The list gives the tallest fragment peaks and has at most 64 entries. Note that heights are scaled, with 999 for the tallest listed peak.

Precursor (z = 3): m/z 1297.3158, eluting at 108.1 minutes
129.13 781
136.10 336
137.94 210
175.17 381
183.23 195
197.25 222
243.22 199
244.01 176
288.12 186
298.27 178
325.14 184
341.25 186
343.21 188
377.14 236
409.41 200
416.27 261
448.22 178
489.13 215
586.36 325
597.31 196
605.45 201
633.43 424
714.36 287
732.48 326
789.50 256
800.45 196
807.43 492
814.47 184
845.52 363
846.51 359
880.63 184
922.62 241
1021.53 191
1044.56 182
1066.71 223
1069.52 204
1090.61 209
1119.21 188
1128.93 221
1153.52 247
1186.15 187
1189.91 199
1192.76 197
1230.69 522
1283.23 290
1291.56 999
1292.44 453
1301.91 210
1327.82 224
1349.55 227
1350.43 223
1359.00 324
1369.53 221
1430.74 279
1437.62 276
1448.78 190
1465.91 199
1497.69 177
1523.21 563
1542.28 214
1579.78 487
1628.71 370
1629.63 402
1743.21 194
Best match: KYLEVVLNTLQQASQAQVDKSDYDMVDYLNELR at M+1
Conf.: less likely, 30%
Not ruled out: KYLEVVLNTLQQ(deam)ASQAQVDKSDYDMVDYLNELR (less likely, 25%); KYLEVVLNTLQQASQ(deam)AQVDKSDYDMVDYLNELR (less likely, 10%); KYLEVVLNTLQQASQAQ(deam)VDKSDYDMVDYLNELR (less likely, 10%)
Ion assignments for the first candidate: 136.10 (Y immonium); 175.17 (y1); 288.12 (y2); 605.45 (a5); 633.43 (b5); 714.36 (b6-H2O); 732.48 (b6); 789.50 (y6-H2O); 807.43 (y6); 845.52 (b7); 922.62 (y7); 1021.53 (y8); 1186.15 (y20-H2O^2); 1301.91 (b11); 1359.00 (y23^2); 1369.53 (b24^2); 1430.74 (y11); 1465.91 (y25^2); 1523.21 (y26^2); 1628.71 (y28^2); 1743.21 (y30^2)

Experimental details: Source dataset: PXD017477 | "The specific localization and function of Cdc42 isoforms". The analysed material came from Homo sapiens. Experimental condition: strain: HEK; material: cell lysate; extract: GFP-Trap immunoprecipitation, on-bead trypsin/LysC digest; time: 2 days after transfection. enzyme=trypsin. Spectra were recorded on Orbitrap Fusion using HCD fragmentation. Fragment m/z values are accurate only to about 0.5.